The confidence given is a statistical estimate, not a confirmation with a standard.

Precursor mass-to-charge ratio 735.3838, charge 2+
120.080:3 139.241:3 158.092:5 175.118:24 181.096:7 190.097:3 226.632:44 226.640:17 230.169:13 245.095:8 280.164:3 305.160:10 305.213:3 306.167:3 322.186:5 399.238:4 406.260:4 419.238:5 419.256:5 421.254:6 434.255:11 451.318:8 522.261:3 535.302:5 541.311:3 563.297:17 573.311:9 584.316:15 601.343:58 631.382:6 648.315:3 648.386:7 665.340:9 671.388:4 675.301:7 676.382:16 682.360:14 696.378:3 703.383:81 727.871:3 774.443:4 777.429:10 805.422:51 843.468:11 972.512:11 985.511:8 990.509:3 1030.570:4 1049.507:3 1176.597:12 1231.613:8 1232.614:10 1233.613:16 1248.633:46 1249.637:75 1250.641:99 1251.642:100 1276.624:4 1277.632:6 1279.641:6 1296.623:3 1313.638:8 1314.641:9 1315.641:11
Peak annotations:
703.383,precursor-CH4SO++
601.343,y5-CH4SO+
805.422,b4+
175.118,y1+
563.297,b2+
676.382,b3+
434.255,b1+
972.512,y8-CH4SO+
843.468,y7-CH4SO+
305.160,y2-NH3+
777.429,a4+
665.340,y5+
985.511,b6-CH4SO+
648.386,a3+
1277.632,b8-H2O+
421.254,y3+
158.092,y1-NH3+
535.302,a2+
322.186,y2+
406.260,a1+
305.213,whole tag
120.080,imm(F)
648.315,y5-NH3+
306.167,y2-NH3+ iso1
1049.507,b6+
Best candidate: [+304.2071]-EELEPM[+15.9949]VFR
Estimated confidence: very high, 99%
Chemical formula: C59[13C]7H105N13[15N]2O20S
Monoisotopic mass: 1468.7557 Da
Precursor error: -1.8 ppm
Protein match: Prolyl endopeptidase (Prep, Q9QUR6)
Position in protein: 415-423

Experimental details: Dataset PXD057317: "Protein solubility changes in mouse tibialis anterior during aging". Organism of origin: Mus musculus. Sample conditions: material: tibialis anterior muscle; fraction: 54. The proteins were cleaved with trypsin. Instrument: Orbitrap Exploris 480; fragmentation: HCD.